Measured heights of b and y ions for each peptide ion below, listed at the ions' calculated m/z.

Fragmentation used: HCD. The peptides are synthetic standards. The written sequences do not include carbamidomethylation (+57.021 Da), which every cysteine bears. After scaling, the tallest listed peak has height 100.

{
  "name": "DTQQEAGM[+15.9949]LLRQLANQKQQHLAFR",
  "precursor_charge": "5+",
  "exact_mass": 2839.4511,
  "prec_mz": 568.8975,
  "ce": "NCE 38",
  "mz_values": [175.119,217.082,322.187,393.224,450.246,506.309,514.293,578.323,579.992,617.687,635.344,643.367,655.382,670.863,704.393,723.401,727.405,747.080,771.426,899.485,1027.580],
  "intensity_values": [100,31,36,59,7,62,22,12,14,27,29,47,40,22,10,27,7,10,47,55,13],
  "label": ["y1","b2","y2","y3","y7++","y4","y8++","y9++","y14+++","y15+++","y10++","y5","y16+++","y11++","y17+++","y18+++","y12++","y19+++","y6","y7","y8"]
}

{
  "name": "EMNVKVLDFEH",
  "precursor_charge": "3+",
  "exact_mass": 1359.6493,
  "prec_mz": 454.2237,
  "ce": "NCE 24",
  "mz_values": [156.077,274.111,285.119,330.653,432.188,444.235,493.769,547.215,550.790,616.311,660.299,759.367,887.462],
  "intensity_values": [100,4,6,5,21,48,14,61,57,8,37,12,5],
  "label": ["y1","y4++","y2","y5++","y3","y7++","y8++","y4","y9++","y10++","y5","y6","y7"]
}

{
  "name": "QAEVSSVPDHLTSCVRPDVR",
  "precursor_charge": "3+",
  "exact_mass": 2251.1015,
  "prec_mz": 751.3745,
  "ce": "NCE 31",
  "mz_values": [175.119,200.103,274.187,329.146,670.349,776.388,825.923,869.439,912.955,962.489,989.968,1027.010,1062.529],
  "intensity_values": [9,15,100,19,45,87,12,21,52,17,5,21,7],
  "label": ["y1","b2","y2","b3","y11++","y13++","y14++","y15++","y16++","y17++","b18++","y18++","y19++"]
}